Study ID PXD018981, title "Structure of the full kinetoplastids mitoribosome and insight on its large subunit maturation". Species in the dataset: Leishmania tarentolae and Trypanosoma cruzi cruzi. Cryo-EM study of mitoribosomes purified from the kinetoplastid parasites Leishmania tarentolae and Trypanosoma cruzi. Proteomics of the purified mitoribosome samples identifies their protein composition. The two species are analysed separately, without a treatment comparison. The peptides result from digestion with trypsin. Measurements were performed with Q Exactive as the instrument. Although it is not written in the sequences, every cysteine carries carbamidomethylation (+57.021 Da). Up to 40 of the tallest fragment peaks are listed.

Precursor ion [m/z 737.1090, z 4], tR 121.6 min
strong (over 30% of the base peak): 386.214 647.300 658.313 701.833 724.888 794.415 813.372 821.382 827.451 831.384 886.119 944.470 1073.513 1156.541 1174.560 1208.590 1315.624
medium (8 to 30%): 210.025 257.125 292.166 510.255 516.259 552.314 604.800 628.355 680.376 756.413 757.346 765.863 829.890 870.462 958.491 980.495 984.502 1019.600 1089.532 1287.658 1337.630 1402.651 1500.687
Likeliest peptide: DRMIMPSLETLQQSPEMMAQNKPGGR (99%)
Theoretical neutral mass: 2944.4027 Da | Precursor mass error: +1.4 ppm | Intensity explained: 69% | Bonds covered: 17 of 25 | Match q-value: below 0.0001 | Protein match: Uncharacterized protein (LtaPh_3535400, A0A640KU25) | Position in protein: 375-400 | Taxon: Leishmania tarentolae | Order not shown by the fragments: D1-R2, M3-I4, P6-S7, P15-E16, N21-K22, P23-R26
Peak annotations: 386.21 y4 | 628.36 y6 | 756.41 y7 | 827.45 y8 | 958.49 y9 | 1089.53 y10 | 1315.62 y12 | 658.31 y12++ | 1402.65 y13 | 701.83 y13++ | 765.86 y14++ | 829.89 y15++ | 1337.63 y24++ | 516.26 b4 | 647.30 b5 | 831.38 b7 | 944.47 b8 | 1073.51 b9 | 1174.56 b10 | 1287.66 b11 | 757.35 y14-NH3++ | 821.38 y15-NH3++ | 813.37 b7-H2O | 1156.54 b10-H2O | 257.13 int QQ
Probably mixed in: YKGVPRPAITNLHYEPMWNQTLYR/4 at m/z 737.63, with 292.17 b2 | 552.31 y4 | 680.38 y5 | 794.42 y6 | 980.50 y7 | 1208.59 y9 | 1500.69 y11